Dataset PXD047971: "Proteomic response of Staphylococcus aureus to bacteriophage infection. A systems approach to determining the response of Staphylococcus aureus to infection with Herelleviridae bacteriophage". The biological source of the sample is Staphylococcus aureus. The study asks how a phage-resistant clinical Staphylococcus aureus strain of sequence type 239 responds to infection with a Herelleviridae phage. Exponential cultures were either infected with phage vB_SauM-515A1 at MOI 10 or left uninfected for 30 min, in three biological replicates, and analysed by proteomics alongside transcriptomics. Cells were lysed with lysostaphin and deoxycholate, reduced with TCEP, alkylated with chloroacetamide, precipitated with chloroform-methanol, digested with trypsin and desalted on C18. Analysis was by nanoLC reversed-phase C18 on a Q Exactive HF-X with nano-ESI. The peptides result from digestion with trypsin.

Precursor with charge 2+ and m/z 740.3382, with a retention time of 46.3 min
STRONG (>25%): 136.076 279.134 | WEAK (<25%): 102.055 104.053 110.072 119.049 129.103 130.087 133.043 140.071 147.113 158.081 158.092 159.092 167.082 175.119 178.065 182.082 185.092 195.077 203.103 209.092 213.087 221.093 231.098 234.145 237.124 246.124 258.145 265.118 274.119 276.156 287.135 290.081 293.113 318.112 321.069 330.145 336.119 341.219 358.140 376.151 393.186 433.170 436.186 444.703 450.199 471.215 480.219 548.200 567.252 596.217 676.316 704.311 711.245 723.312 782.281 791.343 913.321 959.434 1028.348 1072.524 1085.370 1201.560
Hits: {"VESHNHPSAIEPY": "very likely"}
Monoisotopic mass: 1478.6790 Da
Precursor mass error: -11.6 ppm
Cleavages seen: 7 of 12
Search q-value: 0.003
Source protein: Phosphoribosylformylglycinamidine synthase subunit PurL (purL, P65900)
Observed mass: 1478.662 Da
Specificity: one end was not made by the enzyme
Stretches of unproven order: V1-N5, P7-S8
Peak assignments: 182.082 y1 | 279.134 y2 | 567.252 b5 | 704.311 b6 | 444.703 b8^2+ | 959.434 b9 | 480.219 b9^2+ | 1072.524 b10 | 1201.560 b11 | 436.186 b8-17^2+ | 471.215 b9-18^2+ | 676.316 a6 | 393.186 internal-HPSA | 102.055 immonium E | 110.072 immonium H | 136.076 immonium Y